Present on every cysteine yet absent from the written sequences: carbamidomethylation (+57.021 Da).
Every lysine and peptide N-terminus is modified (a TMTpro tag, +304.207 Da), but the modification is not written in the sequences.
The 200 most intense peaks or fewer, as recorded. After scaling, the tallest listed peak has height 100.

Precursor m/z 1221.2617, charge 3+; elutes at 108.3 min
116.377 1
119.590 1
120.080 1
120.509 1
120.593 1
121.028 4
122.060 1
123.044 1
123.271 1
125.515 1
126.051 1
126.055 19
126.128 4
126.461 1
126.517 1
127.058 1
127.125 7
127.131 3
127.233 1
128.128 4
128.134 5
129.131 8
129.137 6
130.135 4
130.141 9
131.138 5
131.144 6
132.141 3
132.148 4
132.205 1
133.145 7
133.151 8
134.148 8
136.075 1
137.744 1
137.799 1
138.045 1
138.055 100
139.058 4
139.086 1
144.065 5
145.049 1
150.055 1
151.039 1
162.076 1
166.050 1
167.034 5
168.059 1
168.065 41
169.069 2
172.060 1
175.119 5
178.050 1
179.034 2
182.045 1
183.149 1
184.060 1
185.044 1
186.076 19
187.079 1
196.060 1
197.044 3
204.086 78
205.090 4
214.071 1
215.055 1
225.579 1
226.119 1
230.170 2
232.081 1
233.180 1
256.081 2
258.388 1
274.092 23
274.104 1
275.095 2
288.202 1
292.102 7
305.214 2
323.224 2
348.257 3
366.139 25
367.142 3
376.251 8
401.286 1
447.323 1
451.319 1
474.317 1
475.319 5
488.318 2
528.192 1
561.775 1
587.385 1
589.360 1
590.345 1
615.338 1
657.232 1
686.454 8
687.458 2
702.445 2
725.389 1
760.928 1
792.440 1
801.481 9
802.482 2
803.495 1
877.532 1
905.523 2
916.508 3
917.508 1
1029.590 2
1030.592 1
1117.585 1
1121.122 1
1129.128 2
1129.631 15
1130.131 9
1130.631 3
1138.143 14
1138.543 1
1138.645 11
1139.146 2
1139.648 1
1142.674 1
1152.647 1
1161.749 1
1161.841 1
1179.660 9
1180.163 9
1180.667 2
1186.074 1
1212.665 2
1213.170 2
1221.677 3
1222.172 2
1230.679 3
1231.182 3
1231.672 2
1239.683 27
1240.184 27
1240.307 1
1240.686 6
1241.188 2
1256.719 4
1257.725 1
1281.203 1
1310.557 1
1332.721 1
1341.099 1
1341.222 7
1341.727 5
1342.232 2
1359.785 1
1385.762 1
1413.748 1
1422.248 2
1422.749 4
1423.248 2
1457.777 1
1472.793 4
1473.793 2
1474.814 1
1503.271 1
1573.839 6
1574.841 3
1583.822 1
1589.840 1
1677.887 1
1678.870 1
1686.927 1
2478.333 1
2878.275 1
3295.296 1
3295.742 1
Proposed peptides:
#1 AVN[+1386.4920]ITSENLIDDVVSLIR	very likely
Modifications: an N-glycan of composition HexNAc3Hex3NeuAc1 on N3
Chemical formula: C146[13C]7H258N28[15N]2O71
Monoisotopic mass: 3660.7676 Da
Error: -1.2 ppm
Bond coverage: 16 of 17
Taxon: Homo sapiens
Fragment matches: 126.128: reporter, 127.125: reporter, 127.131: reporter, 128.128: reporter, 128.134: reporter, 129.131: reporter, 129.137: reporter, 130.135: reporter, 130.141: reporter, 131.138: reporter, 131.144: reporter, 132.141: reporter, 132.148: reporter, 133.145: reporter, 133.151: reporter, 134.148: reporter, 138.055: HexNAc fragment, 139.058: HexNAc fragment iso1, 144.065: HexNAc fragment, 168.065: HexNAc-2H2O, 169.069: HexNAc-2H2O iso1, 175.119: y1, 186.076: HexNAc-H2O, 187.079: HexNAc-H2O iso1, 204.086: HexNAc, 205.090: HexNAc iso1, 274.092: NeuAc-H2O, 275.095: NeuAc-H2O iso1, 288.202: y2, 292.102: NeuAc, 305.214: whole tag, 348.257: a1, 366.139: HexHexNAc, 367.142: HexHexNAc iso1, 376.251: b1, 401.286: y3, 475.319: b2, 488.318: y4, 587.385: y5, 589.360: b3, 657.232: HexHexNAcNeuAc, 686.454: y6, 687.458: y6 iso1, 702.445: b4, 801.481: y7, 802.482: y7 iso1, 916.508: y8, 917.508: y8 iso1, 1029.590: y9, 1030.592: y9 iso1, 1138.143: Y0++, 1138.645: Y0++ iso1, 1139.146: Y0++ iso2, 1139.648: Y0++ iso3, 1142.674: y10, 1239.683: y11-NH3, 1240.686: y11-NH3 iso1, 1256.719: y11, 1257.725: y11 iso1, 1341.222: Y2++, 1341.727: Y2++ iso1, 1342.232: Y2++ iso2, 1422.248: Y3++, 1422.749: Y3++ iso1, 1423.248: Y3++ iso2, 1472.793: y13, 1473.793: y13 iso1, 1474.814: b11, 1573.839: y14, 1574.841: y14 iso1, 1686.927: y15

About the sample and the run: organism=Homo sapiens. Peptides were generated by digestion with trypsin. How were the spectra acquired? On Orbitrap Exploris 480, using HCD.